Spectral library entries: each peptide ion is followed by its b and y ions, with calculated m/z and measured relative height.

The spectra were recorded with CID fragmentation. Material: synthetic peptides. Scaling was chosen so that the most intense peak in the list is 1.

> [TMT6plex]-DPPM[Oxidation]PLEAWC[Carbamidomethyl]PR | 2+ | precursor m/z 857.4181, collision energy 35
1. 272.172(0.02) <y2>
2. 345.197(1.00) <b1>
3. 432.202(0.02) <y3>
4. 442.250(0.03) <b2>
5. 514.753(0.01) <y8 2+>
6. 539.303(0.01) <b3>
7. 618.282(0.04) <y4>
8. 636.797(0.03) <y10 2+>
9. 685.323(0.71) <y11 2+>
10. 686.338(0.10) <b4>
11. 689.319(0.28) <y5>
12. 783.391(0.02) <b5>
13. 818.361(0.06) <y6>
14. 896.475(0.02) <b6>
15. 1025.517(0.12) <b7>
16. 1028.498(0.22) <y8>
17. 1096.555(0.03) <b8>
18. 1175.534(0.01) <y9>
19. 1272.586(0.04) <y10>
20. 1282.634(0.03) <b9>
21. 1369.639(0.85) <y11>
22. 1442.665(0.04) <b10>

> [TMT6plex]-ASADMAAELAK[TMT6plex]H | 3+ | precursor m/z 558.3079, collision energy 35
1. 257.171(0.02) <y2 2+>
2. 292.690(0.03) <y3 2+>
3. 301.207(0.01) <b1>
4. 349.232(0.06) <y4 2+>
5. 413.753(0.02) <y5 2+>
6. 449.271(0.03) <y6 2+>
7. 459.276(0.02) <b3>
8. 484.790(0.01) <y7 2+>
9. 513.335(0.27) <y2>
10. 550.310(0.05) <y8 2+>
11. 574.303(0.09) <b4>
12. 584.372(0.17) <y3>
13. 686.858(0.02) <y11 2+>
14. 697.456(0.08) <y4>
15. 705.344(0.10) <b5>
16. 759.424(1.00) <b11 2+>
17. 776.381(0.11) <b6>
18. 826.498(0.02) <y5>
19. 847.418(0.29) <b7>
20. 897.536(0.02) <y6>
21. 976.461(0.12) <b8>
22. 1089.545(0.01) <b9>

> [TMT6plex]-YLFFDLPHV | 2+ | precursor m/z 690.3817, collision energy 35
1. 255.145(0.20) <y2>
2. 352.198(0.32) <y3>
3. 393.234(0.02) <b1>
4. 465.282(0.23) <y4>
5. 506.318(0.05) <b2>
6. 580.309(0.01) <y5>
7. 631.842(0.75) <b8 2+>
8. 653.386(0.07) <b3>
9. 727.377(0.01) <y6>
10. 800.454(0.05) <b4>
11. 874.446(0.02) <y7>
12. 915.481(1.00) <b5>
13. 987.530(0.02) <y8>
14. 1028.565(0.99) <b6>
15. 1125.618(0.05) <b7>

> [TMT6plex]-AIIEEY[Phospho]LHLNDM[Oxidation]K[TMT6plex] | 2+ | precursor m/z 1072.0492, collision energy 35
1. 301.207(0.04) <b1>
2. 376.276(0.16) <y1>
3. 414.291(0.38) <b2>
4. 523.311(0.62) <y2>
5. 527.375(0.47) <b3>
6. 558.308(0.01) <y7 2+>
7. 638.338(0.12) <y3>
8. 639.820(0.03) <b8 2+>
9. 656.418(0.46) <b4>
10. 679.823(0.01) <y8 2+>
11. 744.344(0.01) <y9 2+>
12. 752.381(0.31) <y4>
13. 753.384(0.07) <b10 2+>
14. 785.461(0.41) <b5>
15. 808.865(0.03) <y10 2+>
16. 810.897(0.05) <b11 2+>
17. 865.465(0.39) <y5>
18. 884.415(0.03) <b12 2+>
19. 921.949(0.10) <y12 2+>
20. 1002.524(0.50) <y6>
21. 1028.490(0.47) <b6>
22. 1115.608(0.18) <y7>
23. 1141.574(0.55) <b7>
24. 1278.633(0.42) <b8>
25. 1358.638(0.18) <y8>
26. 1391.717(0.47) <b9>
27. 1487.680(0.11) <y9>
28. 1505.760(0.19) <b10>
29. 1616.723(0.04) <y10>
30. 1620.787(1.00) <b11>
31. 1729.807(0.19) <y11>
32. 1767.823(0.09) <b12>
33. 1842.891(0.06) <y12>

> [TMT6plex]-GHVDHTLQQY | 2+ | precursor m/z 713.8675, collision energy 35
1. 310.140(0.04) <y2>
2. 388.206(0.02) <b5 2+>
3. 424.251(0.04) <b2>
4. 438.198(0.08) <y3>
5. 495.272(0.08) <b7 2+>
6. 523.319(0.06) <b3>
7. 551.282(0.06) <y4>
8. 559.301(0.56) <b8 2+>
9. 623.331(1.00) <b9 2+>
10. 638.346(0.19) <b4>
11. 652.330(0.03) <y5>
12. 775.405(0.12) <b5>
13. 789.389(0.09) <y6>
14. 876.453(0.10) <b6>
15. 904.416(0.03) <y7>
16. 989.537(0.25) <b7>
17. 1003.484(0.01) <y8>
18. 1117.595(0.13) <b8>

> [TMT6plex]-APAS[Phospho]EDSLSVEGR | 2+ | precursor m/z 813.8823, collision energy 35
1. 301.207(0.01) <b1>
2. 747.400(0.03) <y7>
3. 765.338(1.00) <b5>
4. 880.365(0.01) <b6>
5. 991.469(0.01) <y9>
6. 1229.505(0.01) <y11>
7. 1326.557(0.01) <y12>

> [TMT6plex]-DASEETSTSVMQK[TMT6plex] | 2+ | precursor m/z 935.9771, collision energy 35
1. 345.197(0.42) <b1>
2. 376.276(0.53) <y1>
3. 416.234(0.16) <b2>
4. 503.266(0.32) <b3>
5. 504.334(0.42) <y2>
6. 505.281(0.11) <y7 2+>
7. 632.309(0.63) <b4>
8. 635.375(1.00) <y3>
9. 734.443(0.37) <y4>
10. 761.352(0.84) <b5>
11. 821.475(0.53) <y5>
12. 862.399(0.53) <b6>
13. 922.523(0.32) <y6>
14. 949.431(0.16) <b7>
15. 1009.555(0.58) <y7>
16. 1050.479(0.26) <b8>
17. 1110.603(0.95) <y8>
18. 1137.511(0.32) <b9>
19. 1236.579(0.32) <b10>
20. 1239.645(0.47) <y9>
21. 1367.620(0.42) <b11>
22. 1368.688(0.42) <y10>
23. 1455.720(0.47) <y11>
24. 1495.678(0.37) <b12>
25. 1526.757(0.53) <y12>

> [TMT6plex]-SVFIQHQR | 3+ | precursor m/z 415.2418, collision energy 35
1. 175.119(0.12) <y1>
2. 220.622(0.13) <y3 2+>
3. 284.651(0.03) <y4 2+>
4. 303.178(0.30) <y2>
5. 317.202(0.10) <b1>
6. 341.193(0.13) <y5 2+>
7. 440.236(0.79) <y3>
8. 464.262(0.01) <y7 2+>
9. 471.274(0.08) <b6 2+>
10. 535.303(0.15) <b7 2+>
11. 563.339(1.00) <b3>
12. 568.295(0.49) <y4>
13. 676.423(0.33) <b4>
14. 681.379(0.07) <y5>
15. 804.482(0.14) <b5>

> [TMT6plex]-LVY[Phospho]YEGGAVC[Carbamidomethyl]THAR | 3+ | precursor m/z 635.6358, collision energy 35
1. 242.635(0.03) <y4 2+>
2. 246.156(0.11) <y2>
3. 322.650(0.18) <y5 2+>
4. 343.254(0.12) <b1>
5. 372.185(0.30) <y6 2+>
6. 383.215(0.22) <y3>
7. 407.703(0.16) <y7 2+>
8. 436.214(0.29) <y8 2+>
9. 442.323(0.23) <b2>
10. 464.725(0.84) <y9 2+>
11. 484.263(0.44) <y4>
12. 529.246(0.09) <y10 2+>
13. 610.777(0.17) <y11 2+>
14. 644.293(1.00) <y5>
15. 685.352(0.60) <b3>
16. 732.292(0.02) <y12 2+>
17. 743.362(0.61) <y6>
18. 781.827(0.07) <y13 2+>
19. 814.399(0.17) <y7>
20. 830.376(0.14) <b12 2+>
21. 848.416(0.44) <b4>
22. 865.894(0.28) <b13 2+>
23. 871.420(0.19) <y8>
24. 928.442(0.33) <y9>
25. 977.458(0.50) <b5>
26. 1034.480(0.14) <b6>
27. 1057.484(0.03) <y10>
28. 1091.501(0.16) <b7>
29. 1162.538(0.26) <b8>
30. 1261.607(0.08) <b9>